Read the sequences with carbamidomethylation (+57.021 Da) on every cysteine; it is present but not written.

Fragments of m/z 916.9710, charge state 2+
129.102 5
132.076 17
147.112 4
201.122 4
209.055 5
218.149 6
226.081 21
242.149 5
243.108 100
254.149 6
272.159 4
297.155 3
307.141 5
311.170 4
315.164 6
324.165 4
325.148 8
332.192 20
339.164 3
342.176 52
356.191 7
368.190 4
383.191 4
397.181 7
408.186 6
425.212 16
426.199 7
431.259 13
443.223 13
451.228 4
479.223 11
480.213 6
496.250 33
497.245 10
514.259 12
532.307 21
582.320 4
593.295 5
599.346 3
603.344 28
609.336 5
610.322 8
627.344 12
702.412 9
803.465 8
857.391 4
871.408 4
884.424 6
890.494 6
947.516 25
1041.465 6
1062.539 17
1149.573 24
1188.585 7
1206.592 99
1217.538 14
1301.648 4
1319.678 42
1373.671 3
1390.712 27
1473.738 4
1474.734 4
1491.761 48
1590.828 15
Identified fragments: 147.112 (y1) | 218.149 (y2) | 332.192 (y3) | 431.259 (y4) | 532.307 (y5) | 603.344 (y6) | 702.412 (y7) | 803.465 (y8) | 890.494 (y9) | 947.516 (y10) | 1062.539 (y11) | 1149.573 (y12) | 1206.592 (y13) | 1319.678 (y14) | 1390.712 (y15) | 1491.761 (y16) | 1590.828 (y17) | 243.108 (b2) | 342.176 (b3) | 443.223 (b4) | 514.259 (b5) | 627.344 (b6) | 129.102 (y1-H2O) | 201.122 (y2-NH3) | 315.164 (y3-NH3) | 1188.585 (y13-H2O) | 1473.738 (y16-H2O) | 1474.734 (y16-NH3) | 226.081 (b2-NH3) | 324.165 (b3-H2O) | 325.148 (b3-NH3) | 425.212 (b4-H2O) | 426.199 (b4-NH3) | 496.250 (b5-H2O) | 609.336 (b6-H2O) | 610.322 (b6-NH3) | 599.346 (a6) | 242.149 (int. ALG) | 254.149 (int. VTA-H2O) | 272.159 (int. VTA)
Proposed peptide: NQVTALGSDGSTVATVNAK - very high, 99%
PTMs: none | Calculated monoisotopic mass: 1831.9276 Da | Mass error: -0.1 ppm | Intensity explained: 84% | Bond coverage: 17 of 18 | Protein match: Dihydrolipoyl dehydrogenase (A0A7M7G3F1) | Protein's organism: Nasonia vitripennis | Stretches of unproven order: N1-Q2

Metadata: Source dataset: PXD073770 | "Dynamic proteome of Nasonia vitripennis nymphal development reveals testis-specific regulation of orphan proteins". Sample: Nasonia vitripennis. The proteins underwent trypsin digestion. Mass spectrometer used: Q Exactive HF.